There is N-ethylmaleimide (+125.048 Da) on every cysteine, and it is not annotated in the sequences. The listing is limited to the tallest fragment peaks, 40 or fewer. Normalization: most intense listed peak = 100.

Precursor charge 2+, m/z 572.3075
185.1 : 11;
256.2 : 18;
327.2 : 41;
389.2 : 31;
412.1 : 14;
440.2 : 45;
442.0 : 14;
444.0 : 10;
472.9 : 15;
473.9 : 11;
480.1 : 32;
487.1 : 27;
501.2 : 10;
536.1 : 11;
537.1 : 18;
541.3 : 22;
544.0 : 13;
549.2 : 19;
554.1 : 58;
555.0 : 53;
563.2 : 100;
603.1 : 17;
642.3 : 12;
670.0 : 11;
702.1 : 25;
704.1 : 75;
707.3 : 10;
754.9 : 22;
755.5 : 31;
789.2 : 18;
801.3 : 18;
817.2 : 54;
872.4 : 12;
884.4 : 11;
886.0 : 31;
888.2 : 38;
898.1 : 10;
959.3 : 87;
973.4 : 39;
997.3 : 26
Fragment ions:
mz,ion
603.1,y4
704.1,y5
817.2,y6
888.2,y7
959.3,y8
480.1,y8(2+)
185.1,b2
256.2,b3
327.2,b4
440.2,b5
541.3,b6
670.0,b7
898.1,b8
997.3,b9
412.1,a5
563.2,precursor-H2O(2+)
First choice: ALAAITECVK
Probability: 0.99
Other candidates: n/a
Mods: only the fixed ones
Molecular formula: C50H86N12O16S
Mass error: -0.1 ppm
Precursor neutral mass: 1142.600 Da

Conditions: Proteolysis was carried out with trypsin. Fragmentation by CID; spectra measured on Orbitrap Fusion Lumos. Fragment tolerance: 0.5 m/z.